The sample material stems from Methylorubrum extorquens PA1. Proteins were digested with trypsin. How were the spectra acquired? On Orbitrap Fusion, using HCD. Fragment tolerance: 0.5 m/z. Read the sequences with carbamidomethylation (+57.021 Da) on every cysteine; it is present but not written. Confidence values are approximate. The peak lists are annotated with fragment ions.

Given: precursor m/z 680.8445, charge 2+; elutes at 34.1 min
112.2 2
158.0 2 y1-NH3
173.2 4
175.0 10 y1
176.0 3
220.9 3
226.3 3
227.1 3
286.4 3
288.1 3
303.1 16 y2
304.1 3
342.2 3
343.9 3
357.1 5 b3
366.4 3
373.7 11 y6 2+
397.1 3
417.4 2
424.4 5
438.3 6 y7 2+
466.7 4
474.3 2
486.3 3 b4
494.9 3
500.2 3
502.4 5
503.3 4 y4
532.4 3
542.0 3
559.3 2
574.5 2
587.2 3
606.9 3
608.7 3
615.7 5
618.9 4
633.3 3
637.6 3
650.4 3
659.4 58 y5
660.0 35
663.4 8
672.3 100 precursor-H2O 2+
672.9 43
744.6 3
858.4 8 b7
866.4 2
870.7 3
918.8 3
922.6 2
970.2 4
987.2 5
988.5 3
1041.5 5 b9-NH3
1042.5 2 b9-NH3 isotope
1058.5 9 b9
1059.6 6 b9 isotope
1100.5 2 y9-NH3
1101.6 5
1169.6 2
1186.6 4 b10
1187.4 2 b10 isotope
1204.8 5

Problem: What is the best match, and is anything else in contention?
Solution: (+43.01)-TVLEESRAEQR 90%

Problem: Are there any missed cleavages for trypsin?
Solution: The peptide has 1, after R7.

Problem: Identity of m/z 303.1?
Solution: The signal at m/z 303.1 corresponds to y2, namely the last 2 residues (QR), charge 1+.

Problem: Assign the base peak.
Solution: m/z 672.3 is labelled precursor-H2O 2+, which refers to the whole peptide after loss of water.

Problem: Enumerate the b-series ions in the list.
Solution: b3, b4, b7, b9 and b10.